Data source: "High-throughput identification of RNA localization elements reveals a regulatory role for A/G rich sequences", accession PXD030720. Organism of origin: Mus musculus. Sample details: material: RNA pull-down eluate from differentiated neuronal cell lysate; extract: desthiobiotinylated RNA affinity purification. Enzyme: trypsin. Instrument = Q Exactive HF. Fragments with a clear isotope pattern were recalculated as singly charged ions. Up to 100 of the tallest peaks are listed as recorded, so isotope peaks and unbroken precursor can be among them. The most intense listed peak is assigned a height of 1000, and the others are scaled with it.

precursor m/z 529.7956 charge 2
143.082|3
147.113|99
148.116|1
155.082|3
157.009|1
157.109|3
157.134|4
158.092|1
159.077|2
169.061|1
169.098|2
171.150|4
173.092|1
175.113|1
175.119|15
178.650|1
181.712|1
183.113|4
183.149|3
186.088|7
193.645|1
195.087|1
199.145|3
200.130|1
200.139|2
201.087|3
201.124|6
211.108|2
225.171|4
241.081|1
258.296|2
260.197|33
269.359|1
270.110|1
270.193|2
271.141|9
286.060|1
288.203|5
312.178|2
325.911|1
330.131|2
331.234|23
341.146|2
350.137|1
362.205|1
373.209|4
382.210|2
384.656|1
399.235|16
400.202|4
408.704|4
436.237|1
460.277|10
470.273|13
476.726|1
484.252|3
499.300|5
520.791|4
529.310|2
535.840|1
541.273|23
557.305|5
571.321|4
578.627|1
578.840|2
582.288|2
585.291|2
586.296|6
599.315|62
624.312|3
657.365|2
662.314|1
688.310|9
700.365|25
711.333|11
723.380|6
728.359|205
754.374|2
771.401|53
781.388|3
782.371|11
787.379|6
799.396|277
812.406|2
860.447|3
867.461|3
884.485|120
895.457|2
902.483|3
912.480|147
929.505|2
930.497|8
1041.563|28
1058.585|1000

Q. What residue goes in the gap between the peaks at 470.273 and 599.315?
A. A gap of 129.042 fits glutamate (E), residue mass 129.043.

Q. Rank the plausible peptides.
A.
* RIEAEEAIK - 99%

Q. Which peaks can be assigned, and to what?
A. 147.113 (y1) | 260.197 (y2) | 331.234 (y3) | 460.277 (y4) | 902.483 (y8) | 270.193 (b2) | 399.235 (b3) | 470.273 (b4) | 599.315 (b5) | 728.359 (b6) | 799.396 (b7) | 400.202 (b7 2+) | 912.480 (b8) | 382.210 (b3-NH3) | 582.288 (b5-NH3) | 711.333 (b6-NH3) | 781.388 (b7-H2O) | 782.371 (b7-NH3) | 895.457 (b8-NH3) | 571.321 (a5) | 700.365 (a6) | 771.401 (a7) | 884.485 (a8) | 520.791 (prec-H2O 2+) | 1058.585 (prec) | 173.092 (internal EA-CO) | 201.087 (internal EA) | 330.131 (internal EAE) | 148.116 (y1 isotope)